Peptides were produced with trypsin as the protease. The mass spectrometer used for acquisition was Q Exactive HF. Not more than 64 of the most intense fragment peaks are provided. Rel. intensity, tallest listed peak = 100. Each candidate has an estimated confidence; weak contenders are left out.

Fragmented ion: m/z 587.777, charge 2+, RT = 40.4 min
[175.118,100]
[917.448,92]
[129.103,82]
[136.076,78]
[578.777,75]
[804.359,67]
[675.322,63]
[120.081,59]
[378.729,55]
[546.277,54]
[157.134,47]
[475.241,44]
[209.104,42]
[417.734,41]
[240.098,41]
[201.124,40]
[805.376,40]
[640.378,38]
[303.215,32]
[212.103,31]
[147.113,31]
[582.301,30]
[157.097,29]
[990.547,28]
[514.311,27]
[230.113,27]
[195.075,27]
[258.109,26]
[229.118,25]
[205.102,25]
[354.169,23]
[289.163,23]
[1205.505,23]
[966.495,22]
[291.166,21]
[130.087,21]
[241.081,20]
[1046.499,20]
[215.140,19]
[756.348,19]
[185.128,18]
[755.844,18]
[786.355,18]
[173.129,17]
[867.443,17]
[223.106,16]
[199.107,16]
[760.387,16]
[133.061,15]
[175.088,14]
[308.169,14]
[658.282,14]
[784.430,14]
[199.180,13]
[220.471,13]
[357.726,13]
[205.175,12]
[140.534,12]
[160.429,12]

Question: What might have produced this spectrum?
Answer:
* QELEEAWNR, probability 0.99

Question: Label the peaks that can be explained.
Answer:
175.118 → y(1)+
230.113 → a(2)+
240.098 → b(2)-H2O+
241.081 → b(2)-NH3+
258.109 → b(2)+
289.163 → y(2)+
354.169 → b(3)-NH3+
475.241 → y(3)+
546.277 → y(4)+
578.777 → precursor-H2O++
658.282 → y(5)-NH3+
675.322 → y(5)+
786.355 → y(6)-H2O+
804.359 → y(6)+
917.448 → y(7)+
1046.499 → y(8)+

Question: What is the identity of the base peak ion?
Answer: That's y(1)+ at m/z 175.118, in other words the last residue (R), charge 1+.

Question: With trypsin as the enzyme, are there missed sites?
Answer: Missed sites: 0.